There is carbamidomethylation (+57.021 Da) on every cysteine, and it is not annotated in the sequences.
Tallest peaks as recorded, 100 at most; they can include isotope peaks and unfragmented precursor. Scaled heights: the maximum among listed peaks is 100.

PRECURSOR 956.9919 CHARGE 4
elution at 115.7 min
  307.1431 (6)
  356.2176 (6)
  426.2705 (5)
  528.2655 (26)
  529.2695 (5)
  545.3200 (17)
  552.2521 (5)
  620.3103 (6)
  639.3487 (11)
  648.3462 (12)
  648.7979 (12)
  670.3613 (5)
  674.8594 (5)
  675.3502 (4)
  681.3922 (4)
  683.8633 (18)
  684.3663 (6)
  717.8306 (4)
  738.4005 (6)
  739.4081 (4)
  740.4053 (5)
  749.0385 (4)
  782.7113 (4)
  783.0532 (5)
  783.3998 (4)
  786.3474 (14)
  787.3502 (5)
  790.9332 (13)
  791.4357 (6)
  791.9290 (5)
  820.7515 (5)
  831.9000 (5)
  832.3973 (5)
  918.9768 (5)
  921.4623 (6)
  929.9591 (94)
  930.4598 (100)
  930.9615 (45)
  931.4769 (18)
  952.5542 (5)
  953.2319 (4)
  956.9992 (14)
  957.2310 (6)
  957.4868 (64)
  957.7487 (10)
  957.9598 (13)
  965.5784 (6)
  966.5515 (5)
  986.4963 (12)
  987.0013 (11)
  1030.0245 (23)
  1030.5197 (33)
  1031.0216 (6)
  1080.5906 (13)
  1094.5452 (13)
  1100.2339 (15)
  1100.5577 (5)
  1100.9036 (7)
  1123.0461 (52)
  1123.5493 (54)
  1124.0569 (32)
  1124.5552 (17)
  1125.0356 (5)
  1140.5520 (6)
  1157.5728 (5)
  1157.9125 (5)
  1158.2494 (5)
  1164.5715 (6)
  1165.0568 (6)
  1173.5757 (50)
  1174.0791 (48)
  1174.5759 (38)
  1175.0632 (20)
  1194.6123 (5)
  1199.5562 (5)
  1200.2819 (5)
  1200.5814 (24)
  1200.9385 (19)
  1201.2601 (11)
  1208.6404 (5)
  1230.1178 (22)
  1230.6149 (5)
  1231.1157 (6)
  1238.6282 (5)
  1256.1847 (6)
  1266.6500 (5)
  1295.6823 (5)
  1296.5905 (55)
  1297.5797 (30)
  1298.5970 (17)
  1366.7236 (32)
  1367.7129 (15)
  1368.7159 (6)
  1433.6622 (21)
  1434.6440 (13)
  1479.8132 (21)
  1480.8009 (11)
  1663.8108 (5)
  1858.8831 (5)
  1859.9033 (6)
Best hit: LLEGDPLKVDQSALTGESLPVTKHPGQEVFSGSTCK
Probability: 99%
PTMs: only the fixed ones | Formula: C166H270N44O57S | Theoretical neutral mass: 3823.9302 Da | Precursor error: +2.2 ppm | Share of listed intensity explained: 71% | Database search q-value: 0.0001
Assigned peaks: y2 307.1431, b3 356.2176, internal-PVTK 426.2705, b5 528.2655, b5 M+1 529.2695, y5 552.2521, y17^3 620.3103, b12-H2O^2 639.3487, b12^2 648.3462, y12^2 648.7979, b13-H2O^2 674.8594, b13-NH3^2 675.3502, internal-PLKVDQ 681.3922, b13^2 683.8633, b13^2 M+1 684.3663, b7 738.4005, b7 M+1 739.4081, b14^2 740.4053, y21^3 749.0385, y22^3 782.7113, y7 786.3474, y7 M+1 787.3502, b15^2 790.9332, b15^2 M+1 791.4357, y15^2 831.9000, y15^2 M+1 832.3973, b18-NH3^2 918.9768, y17-NH3^2 921.4623, y17^2 929.9591, y17^2 M+1 930.4598, y17^2 M+2 930.9615, b9 965.5784, y18^2 986.4963, y18^2 M+1 987.0013, y19^2 1030.0245, y19^2 M+1 1030.5197, y19^2 M+2 1031.0216, b10 1080.5906, y20^2 1094.5452, y21^2 1123.0461, y21^2 M+1 1123.5493, y21^2 M+2 1124.0569, y21^2 M+3 1124.5552, y22-H2O^2 1164.5715, y22-NH3^2 1165.0568, y22^2 1173.5757, y22^2 M+1 1174.0791, y22^2 M+2 1174.5759, y11 1199.5562, y34^3 1200.2819, b11 1208.6404, y23^2 1230.1178, y23^2 M+1 1230.6149, y23^2 M+2 1231.1157, b24-H2O^2 1256.1847, b12 1295.6823, y12 1296.5905, b13 1366.7236, y13 1433.6622, b14 1479.8132, y17 1858.8831

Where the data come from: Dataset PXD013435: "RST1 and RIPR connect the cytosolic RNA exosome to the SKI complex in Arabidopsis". Sample: Arabidopsis thaliana. Flower buds lysed in Tris/NaCl/Triton buffer; anti-GFP (or anti-HA control) magnetic microbead IP on MACS columns; on-bead elution, trypsin digestion; nanoLC-MS/MS on EASY-nLC 1000 with Q Exactive Plus. The sample: strain: Col-0; material: flower buds. Protein digestion was performed with trypsin.